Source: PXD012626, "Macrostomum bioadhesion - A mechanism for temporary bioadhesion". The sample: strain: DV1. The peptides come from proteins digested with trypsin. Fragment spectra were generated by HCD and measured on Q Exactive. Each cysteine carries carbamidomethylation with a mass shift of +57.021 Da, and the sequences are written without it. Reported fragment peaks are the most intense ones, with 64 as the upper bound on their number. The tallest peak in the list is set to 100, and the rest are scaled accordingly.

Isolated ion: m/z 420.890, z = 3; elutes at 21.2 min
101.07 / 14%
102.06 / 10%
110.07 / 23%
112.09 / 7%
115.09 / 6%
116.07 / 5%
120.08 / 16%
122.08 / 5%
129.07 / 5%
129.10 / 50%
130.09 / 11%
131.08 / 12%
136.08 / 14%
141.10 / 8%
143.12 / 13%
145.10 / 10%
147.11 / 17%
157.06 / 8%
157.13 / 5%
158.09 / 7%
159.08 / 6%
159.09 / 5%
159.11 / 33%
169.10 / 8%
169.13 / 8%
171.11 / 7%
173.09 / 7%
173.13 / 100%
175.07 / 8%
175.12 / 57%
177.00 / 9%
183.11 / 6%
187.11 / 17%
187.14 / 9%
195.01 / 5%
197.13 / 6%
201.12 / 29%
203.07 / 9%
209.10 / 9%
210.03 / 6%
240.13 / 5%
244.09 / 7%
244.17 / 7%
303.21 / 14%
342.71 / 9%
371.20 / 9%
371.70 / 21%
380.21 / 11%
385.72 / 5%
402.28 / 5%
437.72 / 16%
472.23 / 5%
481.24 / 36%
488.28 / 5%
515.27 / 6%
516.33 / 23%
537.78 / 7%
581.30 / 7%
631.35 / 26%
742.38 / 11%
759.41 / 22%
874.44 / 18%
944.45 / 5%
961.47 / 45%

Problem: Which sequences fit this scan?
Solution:
* VSLSDQDNVKR	99%

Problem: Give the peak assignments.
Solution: 173.13 internal SL-CO, 175.12 y(1), 961.47 y(8), 481.24 y(8)^2, 159.11 a(2), 201.12 internal SL, 631.35 y(5), 516.33 y(4), 759.41 y(6), 371.70 y(6)-NH3^2, 874.44 y(7), 187.11 b(2), 437.72 y(7)^2, 303.21 y(2), 101.07 imm Q, 380.21 y(6)^2, 742.38 y(6)-NH3, 371.20 y(6)-H2O^2, 203.07 internal SD, 169.10 b(2)-H2O, 175.07 internal SD-CO, 581.30 y(10)^2, 112.09 imm R-NH3, 158.09 y(1)-NH3, 537.78 y(9)^2, 244.09 internal DQ, 183.11 internal SL-H2O, 402.28 y(3), 944.45 y(8)-NH3, 472.23 y(8)-H2O^2

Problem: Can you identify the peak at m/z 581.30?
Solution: m/z 581.30 = y(10)^2; the last 10 residues (SLSDQDNVKR), charge 2+.